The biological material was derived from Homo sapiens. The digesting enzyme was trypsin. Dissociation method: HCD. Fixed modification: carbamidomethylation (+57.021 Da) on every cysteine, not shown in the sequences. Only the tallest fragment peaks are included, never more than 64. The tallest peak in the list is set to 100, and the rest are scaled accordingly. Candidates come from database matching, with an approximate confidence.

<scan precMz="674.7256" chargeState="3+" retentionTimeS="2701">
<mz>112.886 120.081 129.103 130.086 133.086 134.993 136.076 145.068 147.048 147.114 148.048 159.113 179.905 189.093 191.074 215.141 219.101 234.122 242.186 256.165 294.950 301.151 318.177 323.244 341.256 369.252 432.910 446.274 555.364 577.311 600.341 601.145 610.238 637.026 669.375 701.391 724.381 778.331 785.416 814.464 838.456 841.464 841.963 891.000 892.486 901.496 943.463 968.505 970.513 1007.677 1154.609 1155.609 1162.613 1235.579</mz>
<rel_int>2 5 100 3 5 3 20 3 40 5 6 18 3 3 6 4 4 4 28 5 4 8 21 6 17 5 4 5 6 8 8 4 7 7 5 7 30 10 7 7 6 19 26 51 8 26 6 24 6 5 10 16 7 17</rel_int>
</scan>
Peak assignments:
147.114,y1 +K
318.177,y3 +GN
446.274,y4 +K
577.311,y5 +M
724.381,y6 +F
968.505,y8 +ML
1154.609,y10 +SV
841.464,y15++
891.000,y16++ +V
242.186,b2 +LK
341.256,b3 +V
129.103,y1-H2O
130.086,y1-NH3
301.151,y3-NH3
323.244,b3-H2O
120.081,immonium F
841.963,y15++ iso1
Sequence: LKVLTNKASVMLFMKGNK
Match confidence: 0.99
Formula: C91H160N24O23S2; Calculated mass: 2021.1530 Da; Error: +1.0 ppm; Intensity explained: 55%; Bond coverage: 9 of 17; Protein match: Glutaredoxin-3 (GLRX3, O76003); Organism: Homo sapiens; Order not shown by the fragments: L1-K2, L4-A8, S9-V10, M11-L12, G16-N17